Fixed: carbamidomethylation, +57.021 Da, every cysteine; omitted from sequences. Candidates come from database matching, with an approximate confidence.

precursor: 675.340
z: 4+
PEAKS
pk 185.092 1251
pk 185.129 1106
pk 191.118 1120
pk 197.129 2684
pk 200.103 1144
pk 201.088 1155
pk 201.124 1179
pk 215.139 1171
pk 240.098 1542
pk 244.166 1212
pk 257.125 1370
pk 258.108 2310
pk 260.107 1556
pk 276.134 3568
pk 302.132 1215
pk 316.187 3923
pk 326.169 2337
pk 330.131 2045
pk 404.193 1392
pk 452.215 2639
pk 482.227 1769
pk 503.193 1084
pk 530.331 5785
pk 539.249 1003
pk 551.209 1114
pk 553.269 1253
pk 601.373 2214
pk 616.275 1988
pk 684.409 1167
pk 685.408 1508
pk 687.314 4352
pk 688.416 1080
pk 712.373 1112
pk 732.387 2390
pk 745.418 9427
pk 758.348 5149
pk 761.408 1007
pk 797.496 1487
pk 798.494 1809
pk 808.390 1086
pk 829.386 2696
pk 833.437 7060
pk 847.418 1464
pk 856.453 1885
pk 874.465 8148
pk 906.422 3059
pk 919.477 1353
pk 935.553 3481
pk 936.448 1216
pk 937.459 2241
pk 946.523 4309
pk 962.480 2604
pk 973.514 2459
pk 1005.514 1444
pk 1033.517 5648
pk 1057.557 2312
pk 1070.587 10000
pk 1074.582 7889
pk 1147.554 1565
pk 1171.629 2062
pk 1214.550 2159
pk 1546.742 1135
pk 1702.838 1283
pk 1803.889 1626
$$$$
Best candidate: MQQDLAAAQQELAETPVEGSAGGGLVK [99%]
Mods: none
Calculated monoisotopic mass: 2697.3280 Da
Cleavages seen: 13 of 26
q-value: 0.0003
Source protein: Nucleoid-associated protein SRIMR7_18125 (SRIMR7_18125, A0ABY3Z3F3)
Location: 19-45
Protein's organism: Streptomyces rimosus
Precursor neutral mass: 2697.331 Da
Order taken from the database: M1-Q2, Q3-D4, Q9-E11, L12-E14, P16-V17, G19-S20, G22-K27
Identified fragments:
1070.587: y12
745.418: y9
874.465: y10
530.331: y6
1033.517: y22-NH3²⁺
758.348: b7
687.314: b6
829.386: b8
197.129: int(PV)
962.480: y20-NH3²⁺
326.169: int(PVE)
258.108: int(QE)
601.373: y7
1214.550: b11
1171.629: y13
616.275: b5
856.453: y10-H2O
260.107: b2
240.098: int(QE-H2O)
257.125: int(QQ)
302.132: int(AET)
201.088: int(AE)
200.103: int(AQ)
185.129: int(LA)
503.193: b4

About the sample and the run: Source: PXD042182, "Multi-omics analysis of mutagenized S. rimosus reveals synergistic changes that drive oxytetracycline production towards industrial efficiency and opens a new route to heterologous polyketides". The origin of the sample is Streptomyces rimosus subsp. rimosus. Conditions of this sample: material: cells. Proteins were cut into peptides with trypsin. Analysis was carried out on Q Exactive HF. These are deconvoluted peaks, so an ion of higher charge, the precursor included, can appear at its 1+ m/z.